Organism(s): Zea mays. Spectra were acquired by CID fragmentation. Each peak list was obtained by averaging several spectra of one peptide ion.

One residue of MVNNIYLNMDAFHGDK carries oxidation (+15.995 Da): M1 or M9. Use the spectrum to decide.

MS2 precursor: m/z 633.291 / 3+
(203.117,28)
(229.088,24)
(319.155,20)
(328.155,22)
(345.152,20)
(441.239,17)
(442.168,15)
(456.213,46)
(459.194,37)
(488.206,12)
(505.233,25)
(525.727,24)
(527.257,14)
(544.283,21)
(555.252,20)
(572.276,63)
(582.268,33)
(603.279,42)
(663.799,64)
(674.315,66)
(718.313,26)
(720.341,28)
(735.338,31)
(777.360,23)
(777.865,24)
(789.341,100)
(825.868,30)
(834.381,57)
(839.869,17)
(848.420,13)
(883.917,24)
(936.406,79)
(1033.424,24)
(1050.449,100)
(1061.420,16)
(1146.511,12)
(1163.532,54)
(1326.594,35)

The modification sits at M9, so the peptide is MVNNIYLNM[Oxidation]DAFHGDK. Supporting ion data: y11(2+) at 663.799, y8 at 936.406 and y9 at 1050.449. Fit: M9, not M1.

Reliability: near certain
Peak annotations:
a2	203.117
y3	319.155
b3	345.152
b4-17	442.168
y4	456.213
b4	459.194
y9(2+)	525.727
b5-17	555.252
b5	572.276
y10(2+)	582.268
y5	603.279
y11(2+)	663.799
y6	674.315
b6-17	718.313
y12(2+)	720.341
b6	735.338
y13(2+)	777.360
y13(2+) 13C	777.865
y7	789.341
y14-17(2+)	825.868
y14(2+)	834.381
b7	848.420
y15(2+)	883.917
y8	936.406
y9-17	1033.424
y9	1050.449
y10-17	1146.511
y10	1163.532
y11	1326.594